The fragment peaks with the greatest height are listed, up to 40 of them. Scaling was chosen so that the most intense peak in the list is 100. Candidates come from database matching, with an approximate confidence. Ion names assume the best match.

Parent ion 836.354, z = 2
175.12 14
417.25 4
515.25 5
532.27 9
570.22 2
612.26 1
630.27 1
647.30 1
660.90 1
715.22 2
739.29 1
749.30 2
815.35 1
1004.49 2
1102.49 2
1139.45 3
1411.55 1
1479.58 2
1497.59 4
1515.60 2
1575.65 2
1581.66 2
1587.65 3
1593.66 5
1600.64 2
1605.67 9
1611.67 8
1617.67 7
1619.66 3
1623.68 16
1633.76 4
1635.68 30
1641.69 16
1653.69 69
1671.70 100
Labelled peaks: 175.12 -> y1, 417.25 -> y3, 570.22 -> y4, 749.30 -> b16(2+), 1102.49 -> b13, 1411.55 -> y14-18, 1479.58 -> b16-18, 1497.59 -> b16, 1671.70 -> p
Sequence: KGGSGGGGGESRDDIER + a calcium ion in place of two protons (+37.947 Da) (site open)
Match probability: 40%

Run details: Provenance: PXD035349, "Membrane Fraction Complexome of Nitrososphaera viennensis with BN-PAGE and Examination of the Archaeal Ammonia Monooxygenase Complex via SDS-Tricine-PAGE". Species sampled: Nitrososphaera viennensis EN76. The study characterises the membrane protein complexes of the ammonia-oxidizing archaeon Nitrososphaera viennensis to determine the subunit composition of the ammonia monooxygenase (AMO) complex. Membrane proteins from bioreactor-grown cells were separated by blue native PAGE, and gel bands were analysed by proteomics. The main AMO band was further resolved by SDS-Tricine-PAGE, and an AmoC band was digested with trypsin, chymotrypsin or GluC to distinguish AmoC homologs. Proteolytic enzyme: trypsin. Measured on Q Exactive HF. The peak lists were processed by MaxQuant, which moves fragments of known charge to their 1+ m/z.